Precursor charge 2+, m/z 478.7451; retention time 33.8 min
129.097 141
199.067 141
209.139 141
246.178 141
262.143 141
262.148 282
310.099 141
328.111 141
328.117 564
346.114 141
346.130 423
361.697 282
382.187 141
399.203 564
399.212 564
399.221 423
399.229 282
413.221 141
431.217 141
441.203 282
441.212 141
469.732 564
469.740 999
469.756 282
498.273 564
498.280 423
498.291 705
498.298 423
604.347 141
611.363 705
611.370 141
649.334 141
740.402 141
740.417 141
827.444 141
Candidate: ESELVHSR
Est. probability: 99%
Competing matches: none
Formula: C39H65N13O15
Precursor error: +3.5 ppm
Protein: Chlorophyll a-b binding protein, chloroplastic (LhcI-5, Q75VY6)
Order not fixed by the main ion series: S7-R8
Matched peaks:
mz,ion
262.148,y2
328.111,b3-H2O
346.130,b3
361.697,y6-H2O^2
382.187,y3-NH3
399.212,y3
441.203,b4-H2O
469.740,precursor-H2O^2
498.280,y4
611.363,y5
740.402,y6
827.444,y7

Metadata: Source organism: Chlamydomonas reinhardtii. Peptides were generated by digestion with trypsin. Instrument | TripleTOF 5600.